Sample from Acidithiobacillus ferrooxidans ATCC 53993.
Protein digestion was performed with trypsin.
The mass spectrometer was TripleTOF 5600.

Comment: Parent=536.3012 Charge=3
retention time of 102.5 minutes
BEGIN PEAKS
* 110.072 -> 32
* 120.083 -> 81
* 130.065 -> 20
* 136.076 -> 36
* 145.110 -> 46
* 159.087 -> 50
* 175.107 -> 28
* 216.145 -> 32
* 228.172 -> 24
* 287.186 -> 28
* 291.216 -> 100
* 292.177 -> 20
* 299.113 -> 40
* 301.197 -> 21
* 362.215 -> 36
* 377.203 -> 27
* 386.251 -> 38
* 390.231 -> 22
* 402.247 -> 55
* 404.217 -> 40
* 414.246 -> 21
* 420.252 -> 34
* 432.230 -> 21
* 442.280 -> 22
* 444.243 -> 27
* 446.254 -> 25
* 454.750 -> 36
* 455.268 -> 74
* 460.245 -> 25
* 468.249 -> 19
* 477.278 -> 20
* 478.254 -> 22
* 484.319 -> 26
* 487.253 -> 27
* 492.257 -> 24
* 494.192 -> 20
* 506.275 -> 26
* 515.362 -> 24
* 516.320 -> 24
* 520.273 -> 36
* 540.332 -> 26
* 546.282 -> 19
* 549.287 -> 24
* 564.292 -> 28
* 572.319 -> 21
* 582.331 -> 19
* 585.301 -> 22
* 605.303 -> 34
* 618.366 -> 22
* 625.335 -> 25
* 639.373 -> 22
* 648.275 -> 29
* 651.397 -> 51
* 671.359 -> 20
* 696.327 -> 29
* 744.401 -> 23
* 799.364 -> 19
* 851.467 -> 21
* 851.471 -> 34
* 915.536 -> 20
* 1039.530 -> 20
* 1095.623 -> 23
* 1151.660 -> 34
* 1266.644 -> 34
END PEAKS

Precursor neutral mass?
Take the m/z, subtract 1.00728, multiply what remains by 3, and you get 1605.882 Da.

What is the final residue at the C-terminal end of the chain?
That is lysine (K).

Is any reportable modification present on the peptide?
Yes; an iTRAQ 4-plex tag on the N-terminus and an iTRAQ 4-plex tag on K13.

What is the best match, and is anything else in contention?
(itraq4)-AAPALTFWGAGEK(itraq4)
ID confidence: 99%
Also possible: none found

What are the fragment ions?
120.083 Imm-F, 145.110 tag ion, 216.145 b(1), 287.186 b(2), 291.216 y(1), 402.247 y(2)-H2O, 420.252 y(2), 455.268 b(4), 460.245 y(3)-NH3, 477.278 y(3), 520.273 y(8)++, 651.397 b(6)-H2O, 1039.530 y(8)

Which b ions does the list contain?
b1, b2 and b4.

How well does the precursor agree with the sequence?
Theoretical m/z 536.2992; mass error +3.7 ppm.

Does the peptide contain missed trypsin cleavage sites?
Count: 0.

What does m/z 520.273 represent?
The ion at m/z 520.273 is y(8)++, corresponding to the last 8 residues (TFWGAGEK), charge 2+.